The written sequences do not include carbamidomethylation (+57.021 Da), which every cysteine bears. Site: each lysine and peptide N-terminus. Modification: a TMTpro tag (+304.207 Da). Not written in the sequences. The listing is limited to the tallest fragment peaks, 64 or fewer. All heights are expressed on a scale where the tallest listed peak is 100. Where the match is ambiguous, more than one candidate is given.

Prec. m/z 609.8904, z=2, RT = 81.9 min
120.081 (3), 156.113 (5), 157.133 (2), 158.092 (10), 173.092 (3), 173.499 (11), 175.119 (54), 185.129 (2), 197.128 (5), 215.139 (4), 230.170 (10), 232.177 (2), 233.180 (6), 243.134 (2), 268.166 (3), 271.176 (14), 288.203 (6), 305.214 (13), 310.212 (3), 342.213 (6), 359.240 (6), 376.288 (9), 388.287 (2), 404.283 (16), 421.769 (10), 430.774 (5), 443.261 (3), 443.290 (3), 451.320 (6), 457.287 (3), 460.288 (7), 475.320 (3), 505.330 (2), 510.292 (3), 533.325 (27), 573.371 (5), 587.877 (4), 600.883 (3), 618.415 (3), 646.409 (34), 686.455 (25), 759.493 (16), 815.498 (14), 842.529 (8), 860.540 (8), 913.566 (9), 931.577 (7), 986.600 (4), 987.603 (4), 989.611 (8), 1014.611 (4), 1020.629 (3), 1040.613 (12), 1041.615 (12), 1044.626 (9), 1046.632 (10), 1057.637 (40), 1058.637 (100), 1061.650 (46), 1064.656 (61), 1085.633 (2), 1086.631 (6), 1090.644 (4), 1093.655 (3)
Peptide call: VEILTALR
Reliability: 0.99
Modifications: only the fixed ones
Formula: C49[13C]7H100N12[15N]2O15
Precursor mass error: -0.5 ppm
Backbone bonds with an ion: 7 of 7
Protein's organism: Rattus norvegicus
Residues the ladder does not order: none
Assignments:
y1 175.119
b3 646.409
b2 533.325
y6 686.455
b4 759.493
b1 404.283
y7 815.498
y2-NH3 271.176
intact tag 305.214
y1-NH3 158.092
b6-H2O 913.566
a1 376.288
b5 860.540
b5-H2O 842.529
b6 931.577
y4 460.288
y3 359.240
y2 288.203
y3-NH3 342.213
y5 573.371
p-H2O^2 600.883
y4-NH3 443.261
a3 618.415
a2 505.330

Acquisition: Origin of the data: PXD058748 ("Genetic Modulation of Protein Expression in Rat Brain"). Biological source: Rattus norvegicus. Sample conditions: material: whole brain. The digestion used trypsin. The measurements used Orbitrap Fusion as the mass spectrometer and HCD for fragmentation.